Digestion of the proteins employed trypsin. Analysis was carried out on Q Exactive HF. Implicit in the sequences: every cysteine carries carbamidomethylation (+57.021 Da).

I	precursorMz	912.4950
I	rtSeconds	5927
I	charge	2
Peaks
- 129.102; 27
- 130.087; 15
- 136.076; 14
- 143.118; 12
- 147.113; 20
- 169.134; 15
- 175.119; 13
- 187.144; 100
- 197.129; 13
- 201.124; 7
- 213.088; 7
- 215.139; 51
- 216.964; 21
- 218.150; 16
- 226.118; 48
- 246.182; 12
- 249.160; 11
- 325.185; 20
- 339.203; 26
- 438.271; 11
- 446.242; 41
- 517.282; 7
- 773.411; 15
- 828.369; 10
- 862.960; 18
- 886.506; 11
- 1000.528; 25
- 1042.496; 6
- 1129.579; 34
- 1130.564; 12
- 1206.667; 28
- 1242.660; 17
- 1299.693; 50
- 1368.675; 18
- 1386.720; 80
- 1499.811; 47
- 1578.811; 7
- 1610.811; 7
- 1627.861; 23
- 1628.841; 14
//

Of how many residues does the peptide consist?
16 residues long.

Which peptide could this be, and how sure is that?
1. VPQLSGLENLNLELER - 0.99

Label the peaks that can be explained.
y12 1386.72
y11 1299.69
int. PQ 226.12
y13 1499.81
y9 1129.58
int. PQL 339.20
y8 1000.53
y14 1627.86
b3 325.19
y15²⁺ 862.96
y10 1242.66
y6 773.41
a2 169.13
y1 175.12
b2 197.13
b4 438.27
y7 886.51
int. LS 201.12
y14-NH3 1610.81

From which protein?
Dihydrolipoyl dehydrogenase (lpdA, A0AAX1K1Q3), residues 386 to 401.

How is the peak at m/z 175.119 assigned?
Identity of m/z 175.119: y1 - the last residue (R), charge 1+.

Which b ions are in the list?
b2, b3 and b4.

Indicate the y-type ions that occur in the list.
y1, y6, y7, y8, y9, y10, y11, y12, y13, y14 and y15.